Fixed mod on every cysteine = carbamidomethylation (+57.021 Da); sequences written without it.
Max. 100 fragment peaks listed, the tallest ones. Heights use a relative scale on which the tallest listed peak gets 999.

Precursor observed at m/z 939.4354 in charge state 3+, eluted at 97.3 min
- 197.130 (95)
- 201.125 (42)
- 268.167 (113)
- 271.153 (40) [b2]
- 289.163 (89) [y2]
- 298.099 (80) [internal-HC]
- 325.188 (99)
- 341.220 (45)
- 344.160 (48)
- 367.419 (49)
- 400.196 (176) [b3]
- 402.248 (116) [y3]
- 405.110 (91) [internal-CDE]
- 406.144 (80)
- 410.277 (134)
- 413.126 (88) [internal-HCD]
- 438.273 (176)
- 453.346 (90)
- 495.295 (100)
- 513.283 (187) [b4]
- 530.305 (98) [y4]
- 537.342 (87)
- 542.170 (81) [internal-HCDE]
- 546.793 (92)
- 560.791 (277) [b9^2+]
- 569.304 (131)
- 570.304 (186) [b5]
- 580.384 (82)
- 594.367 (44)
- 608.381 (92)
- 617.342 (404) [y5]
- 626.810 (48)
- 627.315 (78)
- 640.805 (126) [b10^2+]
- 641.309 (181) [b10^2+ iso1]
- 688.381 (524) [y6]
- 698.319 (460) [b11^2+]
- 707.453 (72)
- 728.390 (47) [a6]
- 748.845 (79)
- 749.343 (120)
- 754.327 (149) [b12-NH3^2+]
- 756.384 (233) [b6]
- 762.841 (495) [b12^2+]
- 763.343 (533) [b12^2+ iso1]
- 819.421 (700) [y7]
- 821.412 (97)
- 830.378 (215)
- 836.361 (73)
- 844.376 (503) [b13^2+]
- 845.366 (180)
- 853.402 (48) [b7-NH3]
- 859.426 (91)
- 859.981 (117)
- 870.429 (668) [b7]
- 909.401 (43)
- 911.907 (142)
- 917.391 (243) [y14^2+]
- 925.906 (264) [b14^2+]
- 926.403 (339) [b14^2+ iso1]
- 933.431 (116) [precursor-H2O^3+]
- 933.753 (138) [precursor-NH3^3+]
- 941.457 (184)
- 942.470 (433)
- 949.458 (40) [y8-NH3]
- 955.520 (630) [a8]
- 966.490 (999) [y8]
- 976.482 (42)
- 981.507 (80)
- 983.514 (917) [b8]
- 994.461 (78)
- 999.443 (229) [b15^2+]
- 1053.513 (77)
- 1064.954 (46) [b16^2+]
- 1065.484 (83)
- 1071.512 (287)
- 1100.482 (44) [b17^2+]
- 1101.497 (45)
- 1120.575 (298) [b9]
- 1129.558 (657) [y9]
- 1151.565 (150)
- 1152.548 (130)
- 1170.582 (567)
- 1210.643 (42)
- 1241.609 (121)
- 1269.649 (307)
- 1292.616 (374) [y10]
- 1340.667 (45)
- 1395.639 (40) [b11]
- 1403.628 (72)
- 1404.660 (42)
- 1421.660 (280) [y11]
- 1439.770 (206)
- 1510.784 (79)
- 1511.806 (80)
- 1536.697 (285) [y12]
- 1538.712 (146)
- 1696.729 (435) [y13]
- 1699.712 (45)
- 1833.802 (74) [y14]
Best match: RNEIGWNIHCDEYYFMASQLNR - high
Mods: only the fixed ones
Molecular formula: C123H178N36O37S2
Calculated monoisotopic mass: 2815.2595 Da
Intensity explained: 67%
Cleavages seen: 19 of 21
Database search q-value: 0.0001
From protein: Putative vitellogenin-1 (A0A4D5RFE2)
Measured neutral mass: 2815.284 Da
Stretches of unproven order: R1-N2, N21-R22

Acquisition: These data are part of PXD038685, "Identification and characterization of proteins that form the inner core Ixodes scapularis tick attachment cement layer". Species listed for the study: Ixodes scapularis and Oryctolagus cuniculus. The sample: extract: urea protein extract, trypsin digest. The protein sample was treated with trypsin for digestion. Measured on Q Exactive HF.